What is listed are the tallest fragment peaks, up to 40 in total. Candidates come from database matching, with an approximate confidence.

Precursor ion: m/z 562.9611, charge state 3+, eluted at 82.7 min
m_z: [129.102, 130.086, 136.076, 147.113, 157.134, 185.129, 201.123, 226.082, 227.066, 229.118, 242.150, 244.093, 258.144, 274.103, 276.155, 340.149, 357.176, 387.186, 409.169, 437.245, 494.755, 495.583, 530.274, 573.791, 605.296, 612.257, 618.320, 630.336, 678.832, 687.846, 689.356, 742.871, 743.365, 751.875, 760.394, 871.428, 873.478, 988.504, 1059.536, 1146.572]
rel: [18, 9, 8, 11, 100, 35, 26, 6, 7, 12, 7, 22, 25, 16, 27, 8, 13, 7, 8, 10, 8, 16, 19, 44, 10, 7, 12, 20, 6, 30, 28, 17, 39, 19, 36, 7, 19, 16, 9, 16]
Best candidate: ALQDLSADLAAARDEK (prob. 99%)
Molecular formula: C70H119N21O27; Share of listed intensity explained: 89%; Backbone bonds with an ion: 12 of 15; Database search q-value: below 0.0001; Protein match: FERM domain-containing protein (NEMVEDRAFT_v1g247943, A7SXF9)
Labelled peaks:
147.113: y1
276.155: y2
618.320: y5
689.356: y6
760.394: y7
873.478: y8
437.245: y8^2+
988.504: y9
494.755: y9^2+
1059.536: y10
530.274: y10^2+
1146.572: y11
573.791: y11^2+
630.336: y12^2+
687.846: y13^2+
751.875: y14^2+
185.129: b2
129.102: y1-18
130.086: y1-17
258.144: y2-18
743.365: y7-17
742.871: y14-18^2+
157.134: a2
201.123: int LS
229.118: int DL
242.150: int LQ
244.093: int QD
274.103: int SAD
357.176: int LQD
387.186: int DLSA

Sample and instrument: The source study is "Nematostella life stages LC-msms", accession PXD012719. In terms of species, the sample is from Nematostella vectensis. For digestion, trypsin was used. Precursors were fragmented using HCD; instrument: Q Exactive.